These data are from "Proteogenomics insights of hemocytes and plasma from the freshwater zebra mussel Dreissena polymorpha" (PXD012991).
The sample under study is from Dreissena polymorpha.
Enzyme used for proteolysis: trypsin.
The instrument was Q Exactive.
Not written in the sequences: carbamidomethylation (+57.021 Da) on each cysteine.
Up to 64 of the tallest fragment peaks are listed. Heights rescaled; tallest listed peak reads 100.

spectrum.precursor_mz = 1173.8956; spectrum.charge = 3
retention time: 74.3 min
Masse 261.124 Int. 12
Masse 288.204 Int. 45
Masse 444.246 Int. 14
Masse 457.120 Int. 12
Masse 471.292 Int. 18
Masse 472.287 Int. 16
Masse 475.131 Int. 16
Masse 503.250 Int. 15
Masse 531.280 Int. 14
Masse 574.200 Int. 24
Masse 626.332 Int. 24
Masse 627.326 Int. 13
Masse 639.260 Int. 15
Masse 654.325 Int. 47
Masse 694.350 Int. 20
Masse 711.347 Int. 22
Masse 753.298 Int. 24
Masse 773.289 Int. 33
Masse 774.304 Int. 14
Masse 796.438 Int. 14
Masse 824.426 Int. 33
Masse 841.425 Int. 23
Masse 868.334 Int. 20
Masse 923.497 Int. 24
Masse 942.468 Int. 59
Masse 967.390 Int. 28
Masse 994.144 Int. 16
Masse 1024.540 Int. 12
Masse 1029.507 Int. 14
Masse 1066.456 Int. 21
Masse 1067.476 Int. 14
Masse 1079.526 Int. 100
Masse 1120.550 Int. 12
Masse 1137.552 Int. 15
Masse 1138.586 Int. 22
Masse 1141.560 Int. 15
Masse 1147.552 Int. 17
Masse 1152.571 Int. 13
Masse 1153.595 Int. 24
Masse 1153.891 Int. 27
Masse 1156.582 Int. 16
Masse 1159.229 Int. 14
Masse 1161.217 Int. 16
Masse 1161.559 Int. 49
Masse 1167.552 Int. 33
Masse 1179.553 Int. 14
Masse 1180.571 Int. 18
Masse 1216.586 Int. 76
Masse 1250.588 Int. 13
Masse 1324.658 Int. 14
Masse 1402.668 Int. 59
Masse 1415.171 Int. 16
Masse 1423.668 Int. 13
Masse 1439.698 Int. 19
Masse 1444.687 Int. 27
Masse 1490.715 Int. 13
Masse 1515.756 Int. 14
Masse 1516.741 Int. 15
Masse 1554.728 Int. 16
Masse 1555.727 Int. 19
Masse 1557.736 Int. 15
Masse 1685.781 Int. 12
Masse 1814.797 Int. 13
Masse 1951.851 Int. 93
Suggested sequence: no peptide assigned